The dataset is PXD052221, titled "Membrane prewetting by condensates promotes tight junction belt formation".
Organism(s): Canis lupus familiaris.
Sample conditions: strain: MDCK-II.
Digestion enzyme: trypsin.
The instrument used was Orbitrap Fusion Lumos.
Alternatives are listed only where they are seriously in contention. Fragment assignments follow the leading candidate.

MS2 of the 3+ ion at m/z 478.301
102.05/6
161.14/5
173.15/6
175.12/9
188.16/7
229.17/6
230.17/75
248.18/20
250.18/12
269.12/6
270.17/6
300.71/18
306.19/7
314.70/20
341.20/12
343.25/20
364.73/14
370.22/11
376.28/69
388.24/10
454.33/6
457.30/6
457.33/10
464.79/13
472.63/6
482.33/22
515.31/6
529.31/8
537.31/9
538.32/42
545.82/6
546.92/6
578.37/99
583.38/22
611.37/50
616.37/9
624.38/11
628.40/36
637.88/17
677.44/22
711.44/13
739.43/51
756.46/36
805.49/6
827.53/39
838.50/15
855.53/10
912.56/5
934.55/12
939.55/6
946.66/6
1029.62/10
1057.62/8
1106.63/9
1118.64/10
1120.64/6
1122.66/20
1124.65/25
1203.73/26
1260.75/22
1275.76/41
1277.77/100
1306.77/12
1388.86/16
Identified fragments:
mz,ion
578.37,y3
230.17,whole tag
376.28,y1
739.43,b4-NH3
611.37,b3-NH3
827.53,a5
756.46,b4
628.40,b3
677.44,y4
482.33,b2-NH3
314.70,b3^2
343.25,b1
838.50,b5-NH3
934.55,y6
250.18,b2^2
370.22,b4-NH3^2
855.53,b5
1029.62,a7
537.31,y7-NH3^2
529.31,b7^2
1057.62,b7
306.19,b3-NH3^2
102.05,Imm-E
805.49,y5
472.63,p-NH3^3
939.55,b6-NH3
545.82,y7^2
Top candidate: (+229.16)-IREQVTTK(+229.16)
Certainty: 99%
Lower-ranked matches: none
Modified residues: a TMT 6/10/11-plex tag on the N-terminus and a TMT 6/10/11-plex tag on K8
Chemical formula: C57[13C]8H115N15[15N]2O18
Calculated monoisotopic mass: 1431.8815 Da
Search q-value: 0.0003
Order not fixed by the main ion series: none